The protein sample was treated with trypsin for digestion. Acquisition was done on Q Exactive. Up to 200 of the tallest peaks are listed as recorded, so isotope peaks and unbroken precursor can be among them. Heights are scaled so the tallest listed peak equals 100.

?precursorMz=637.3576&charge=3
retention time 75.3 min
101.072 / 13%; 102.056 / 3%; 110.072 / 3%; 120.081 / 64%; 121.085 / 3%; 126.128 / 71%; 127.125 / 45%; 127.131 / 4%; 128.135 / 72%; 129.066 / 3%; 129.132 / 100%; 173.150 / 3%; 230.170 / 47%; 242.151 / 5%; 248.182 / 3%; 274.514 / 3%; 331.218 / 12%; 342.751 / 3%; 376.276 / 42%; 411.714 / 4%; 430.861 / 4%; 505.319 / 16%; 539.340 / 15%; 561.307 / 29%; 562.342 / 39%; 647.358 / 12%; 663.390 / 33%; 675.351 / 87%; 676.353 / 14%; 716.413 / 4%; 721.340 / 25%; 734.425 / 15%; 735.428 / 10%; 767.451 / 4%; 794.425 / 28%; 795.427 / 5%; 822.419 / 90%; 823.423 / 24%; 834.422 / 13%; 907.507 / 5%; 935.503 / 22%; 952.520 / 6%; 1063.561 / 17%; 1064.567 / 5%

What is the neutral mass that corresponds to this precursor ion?
1909.051 Da; that is (m/z − 1.00728) times 3.

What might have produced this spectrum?
[TMT6plex]-TTENFLQLATGEK[TMT6plex]
Match probability: 99%

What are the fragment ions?
376.276 [y1], 505.319 [y2], 562.342 [y3], 663.390 [y4], 734.425 [y5], 331.218 [b1], 561.307 [b3], 675.351 [b4], 822.419 [b5], 935.503 [b6], 1063.561 [b7], 716.413 [y5-H2O], 647.358 [a4], 794.425 [a5], 907.507 [a6], 242.151 [internal LQ], 101.072 [imm Q], 102.056 [imm E], 120.081 [imm F], 230.170 [cleaved tag], 126.128 [tag reporter], 127.125 [tag reporter], 127.131 [tag reporter], 128.135 [tag reporter], 129.132 [tag reporter], 121.085 [imm F M+1], 676.353 [b4 M+1], 735.428 [y5 M+1], 795.427 [a5 M+1], 823.423 [b5 M+1], 1064.567 [b7 M+1]

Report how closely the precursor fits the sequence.
Calculation gives m/z 637.3594, hence an error of -2.8 ppm.

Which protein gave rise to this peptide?
Peptidyl-prolyl cis-trans isomerase (ppib, Q6PBW4), residues 72 to 84.